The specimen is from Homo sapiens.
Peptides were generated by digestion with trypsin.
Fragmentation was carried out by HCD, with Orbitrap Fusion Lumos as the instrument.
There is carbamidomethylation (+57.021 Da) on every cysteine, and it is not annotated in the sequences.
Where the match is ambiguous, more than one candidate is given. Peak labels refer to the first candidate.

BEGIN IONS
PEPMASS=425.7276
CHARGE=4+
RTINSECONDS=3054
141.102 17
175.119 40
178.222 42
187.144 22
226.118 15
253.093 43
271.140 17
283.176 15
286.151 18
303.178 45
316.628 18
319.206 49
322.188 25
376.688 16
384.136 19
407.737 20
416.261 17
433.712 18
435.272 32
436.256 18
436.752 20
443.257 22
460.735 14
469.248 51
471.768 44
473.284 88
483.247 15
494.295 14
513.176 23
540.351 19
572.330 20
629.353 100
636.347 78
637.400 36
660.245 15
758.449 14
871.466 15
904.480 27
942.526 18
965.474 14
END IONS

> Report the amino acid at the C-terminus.
Residue: arginine (R).

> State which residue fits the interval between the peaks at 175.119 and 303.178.
Subtraction gives 128.059, which matches the residue mass of glutamine (Q) (128.059).

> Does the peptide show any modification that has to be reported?
Yes, this peptide has a diglycine remnant of ubiquitin on K3.

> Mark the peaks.
175.119 is y1 | 303.178 is y2 | 416.261 is y3 | 473.284 is y4 | 636.347 is y5 | 376.688 is b6^2 | 433.712 is b7^2 | 965.474 is b8 | 483.247 is b8^2 | 286.151 is y2-NH3

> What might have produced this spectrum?
DSK[GG]GLHNVVYGIQR (99%)

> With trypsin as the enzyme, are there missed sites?
No missed sites.

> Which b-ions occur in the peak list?
b6, b7 and b8.

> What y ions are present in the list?
y1, y2, y3, y4 and y5.

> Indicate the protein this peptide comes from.
CCR4-NOT transcription complex subunit 1 (CNOT1, A5YKK6), residues 370 to 383.